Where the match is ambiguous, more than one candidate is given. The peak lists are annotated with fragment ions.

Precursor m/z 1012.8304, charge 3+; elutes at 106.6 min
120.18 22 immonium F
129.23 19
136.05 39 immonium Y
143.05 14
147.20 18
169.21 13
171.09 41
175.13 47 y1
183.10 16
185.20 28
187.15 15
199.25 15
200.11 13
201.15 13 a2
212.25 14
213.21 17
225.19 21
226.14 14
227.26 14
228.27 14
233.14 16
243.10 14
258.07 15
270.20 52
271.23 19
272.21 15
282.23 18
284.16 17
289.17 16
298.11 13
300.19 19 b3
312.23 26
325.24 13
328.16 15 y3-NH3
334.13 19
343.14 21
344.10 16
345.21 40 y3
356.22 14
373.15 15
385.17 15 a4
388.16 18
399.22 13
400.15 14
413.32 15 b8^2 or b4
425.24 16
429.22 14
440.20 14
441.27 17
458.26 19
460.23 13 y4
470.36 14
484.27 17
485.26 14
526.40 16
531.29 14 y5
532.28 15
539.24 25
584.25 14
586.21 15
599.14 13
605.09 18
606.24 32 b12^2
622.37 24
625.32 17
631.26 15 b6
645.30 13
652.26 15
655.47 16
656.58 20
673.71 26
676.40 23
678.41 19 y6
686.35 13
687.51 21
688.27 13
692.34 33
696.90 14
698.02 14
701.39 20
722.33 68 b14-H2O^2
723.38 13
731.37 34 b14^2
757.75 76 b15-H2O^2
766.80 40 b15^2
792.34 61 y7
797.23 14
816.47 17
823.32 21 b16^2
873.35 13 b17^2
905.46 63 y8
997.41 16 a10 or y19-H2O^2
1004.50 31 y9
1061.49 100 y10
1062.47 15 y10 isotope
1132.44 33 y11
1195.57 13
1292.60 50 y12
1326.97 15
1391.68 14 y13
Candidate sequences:
#1 MPALM[Oxidation]AGHSLGEYSALVC[Carbamidomethyl]AGVINFADAVR (confidence 0.70)
#2 M[Oxidation]PALMAGHSLGEYSALVC[Carbamidomethyl]AGVINFADAVR (confidence 0.25)

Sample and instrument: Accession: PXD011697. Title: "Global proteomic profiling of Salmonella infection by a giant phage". The biological material was derived from Salmonella phage SPN3US. Conditions of this sample: material: cells; medium: M9CA medium with glucose. The protease here was trypsin. Instrument for these spectra: Orbitrap Fusion Lumos. Low-resolution MS/MS; allow 0.5 m/z on fragment masses.